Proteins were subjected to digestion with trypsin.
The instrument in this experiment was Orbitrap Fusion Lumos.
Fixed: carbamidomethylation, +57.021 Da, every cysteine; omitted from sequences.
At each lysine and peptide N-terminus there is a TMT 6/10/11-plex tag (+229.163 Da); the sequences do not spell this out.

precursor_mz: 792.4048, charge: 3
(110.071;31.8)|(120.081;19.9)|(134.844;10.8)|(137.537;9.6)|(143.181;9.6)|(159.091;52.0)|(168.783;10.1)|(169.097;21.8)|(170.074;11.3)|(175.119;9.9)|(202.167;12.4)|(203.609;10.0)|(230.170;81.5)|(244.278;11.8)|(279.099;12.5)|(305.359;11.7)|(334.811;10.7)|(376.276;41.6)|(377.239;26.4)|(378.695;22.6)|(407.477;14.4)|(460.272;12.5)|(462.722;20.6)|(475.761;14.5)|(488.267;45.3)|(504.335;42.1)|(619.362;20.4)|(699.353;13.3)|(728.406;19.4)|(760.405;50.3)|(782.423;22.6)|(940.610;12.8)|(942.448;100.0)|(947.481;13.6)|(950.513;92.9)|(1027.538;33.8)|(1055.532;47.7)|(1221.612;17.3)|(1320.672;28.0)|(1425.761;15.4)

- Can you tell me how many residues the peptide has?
  Its length is 18 residues.

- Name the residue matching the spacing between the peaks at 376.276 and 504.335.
  A difference of 128.059 is observed; it matches glutamine (Q), residue mass 128.059.

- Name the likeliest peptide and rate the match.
  #1 SGNPNGEGLPSWPAYDQK (prob. 99%)

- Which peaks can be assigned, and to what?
  159.09 -> imm(W), 169.10 -> PA internal, 230.17 -> tag ion, 279.10 -> YD internal, 376.28 -> y1, 460.27 -> a3, 475.76 -> y6++, 488.27 -> b3, 504.34 -> y2, 619.36 -> y3, 782.42 -> y4, 942.45 -> b8, 950.51 -> y6, 1027.54 -> a9, 1055.53 -> b9, 1221.61 -> b11-H2O, 1320.67 -> y9

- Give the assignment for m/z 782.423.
  m/z 782.423 corresponds to y4, i.e. the last 4 residues (YDQK), charge 1+.

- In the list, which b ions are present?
  b3, b8 and b9.

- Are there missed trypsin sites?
  Count: 0.

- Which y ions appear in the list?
  y1, y2, y3, y4, y6 and y9.